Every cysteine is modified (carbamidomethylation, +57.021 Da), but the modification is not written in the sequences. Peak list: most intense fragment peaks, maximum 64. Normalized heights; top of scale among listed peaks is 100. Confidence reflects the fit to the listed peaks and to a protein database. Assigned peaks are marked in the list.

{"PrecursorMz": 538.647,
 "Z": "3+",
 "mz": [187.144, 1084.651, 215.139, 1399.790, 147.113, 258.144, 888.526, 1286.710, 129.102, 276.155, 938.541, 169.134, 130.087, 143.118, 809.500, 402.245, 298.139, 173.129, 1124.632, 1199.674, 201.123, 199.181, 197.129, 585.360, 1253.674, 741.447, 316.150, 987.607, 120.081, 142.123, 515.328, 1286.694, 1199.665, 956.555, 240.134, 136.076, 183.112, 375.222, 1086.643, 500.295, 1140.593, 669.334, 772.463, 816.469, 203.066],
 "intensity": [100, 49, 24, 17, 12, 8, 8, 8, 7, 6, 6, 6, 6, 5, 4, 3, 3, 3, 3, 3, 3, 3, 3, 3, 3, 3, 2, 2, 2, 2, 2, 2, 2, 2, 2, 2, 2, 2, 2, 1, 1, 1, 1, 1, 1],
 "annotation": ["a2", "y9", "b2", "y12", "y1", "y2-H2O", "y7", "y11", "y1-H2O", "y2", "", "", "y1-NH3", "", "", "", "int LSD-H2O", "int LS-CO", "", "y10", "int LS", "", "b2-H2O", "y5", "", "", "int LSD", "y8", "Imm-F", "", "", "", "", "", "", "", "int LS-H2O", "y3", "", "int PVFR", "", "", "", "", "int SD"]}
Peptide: TLLSDPVFRPLVEK 99%
PTMs: none; Monoisotopic mass: 1612.9188 Da; Bonds covered: 10 of 13; Source protein: L-ascorbate peroxidase (LOC100838031, I1H6P1); Residues: 210-223; Organism: Brachypodium distachyon; Observed mass: 1612.919 Da; Residues the ladder does not order: T1-L2, F8-R9, P10-L11

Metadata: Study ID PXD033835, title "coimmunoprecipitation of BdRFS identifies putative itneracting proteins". Organism of origin: Brachypodium distachyon. Co-IP eluates run briefly on 12.5% SDS-PAGE, excised as single band, reduced, alkylated, in-gel trypsin digested; nanoLC on C18 PepMap 25 cm, 30 min gradient; Q Exactive HF-X top-15 DDA with HCD. The sample: material: leaf; health: healthy; extract: co-immunoprecipitation eluate, in-gel trypsin digest. Protein digestion was performed with trypsin. Where isotope peaks gave a fragment's charge, it was converted to its singly charged m/z.